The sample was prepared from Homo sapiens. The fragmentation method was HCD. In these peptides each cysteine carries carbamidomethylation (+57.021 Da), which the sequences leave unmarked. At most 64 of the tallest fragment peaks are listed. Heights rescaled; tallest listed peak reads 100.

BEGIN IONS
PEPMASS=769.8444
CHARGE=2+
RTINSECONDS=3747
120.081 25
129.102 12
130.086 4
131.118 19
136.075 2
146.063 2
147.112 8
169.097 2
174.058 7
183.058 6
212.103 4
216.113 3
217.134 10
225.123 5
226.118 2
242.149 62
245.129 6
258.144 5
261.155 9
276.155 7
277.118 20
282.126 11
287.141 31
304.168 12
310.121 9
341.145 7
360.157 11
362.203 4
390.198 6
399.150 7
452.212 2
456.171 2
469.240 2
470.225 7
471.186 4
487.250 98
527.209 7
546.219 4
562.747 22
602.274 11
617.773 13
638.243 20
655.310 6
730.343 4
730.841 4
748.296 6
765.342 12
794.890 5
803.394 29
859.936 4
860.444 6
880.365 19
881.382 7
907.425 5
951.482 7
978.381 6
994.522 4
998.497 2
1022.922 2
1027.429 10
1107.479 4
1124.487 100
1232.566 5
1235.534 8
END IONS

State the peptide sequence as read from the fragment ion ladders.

The 2+ precursor ion, m/z 769.8444, has neutral mass 1537.674 Da.

The y ladder begins at 19.018 (water plus a proton) and is read from the C-terminus:
y1 147.112: +128.094 = K
y2 276.155: +129.043 = E
y3 390.198: +114.043 = N
y4 487.250: +97.052 = P
y5 602.274: +115.024 = D
y6 765.342: +163.068 = Y
y7 880.365: +115.023 = D
y8 1027.429: +147.064 = F
y9 1124.487: +97.058 = P
Subtract the last y ion from the whole peptide (MH+): 414.19 = a gap (residues unknown)

b ladder from the N-terminus, baseline proton = 1.007:
b1 174.058: +173.051 = M with the terminal +42.01
b2 287.141: +113.083 = L/I

Between the cleavages of b 287.141 and y 1124.487, by the precursor mass: 128.06 = Q

The matched sequence, (ac)-MLQPFDYDPNEK, has a theoretical mass of 1537.676 Da. These steps cannot tell L from I.

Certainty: 0.99
Explained peaks: 120.081 (imm F); 129.102 (y1-H2O); 130.086 (y1-NH3); 136.075 (imm Y); 146.063 (a1); 147.112 (y1); 174.058 (b1); 212.103 (internal-PN); 217.134 (internal-PF-CO); 226.118 (internal-QP); 242.149 (internal-LQ); 245.129 (internal-PF); 258.144 (y2-H2O); 276.155 (y2); 287.141 (b2); 341.145 (internal-PNE); 360.157 (internal-PFD); 390.198 (y3); 456.171 (internal-DPNE); 469.240 (y4-H2O); 470.225 (y4-NH3); 487.250 (y4); 562.747 (y9^2+); 602.274 (y5); 617.773 (y10-H2O^2+); 638.243 (internal-PFDYD); 765.342 (y6); 880.365 (y7); 1027.429 (y8); 1124.487 (y9)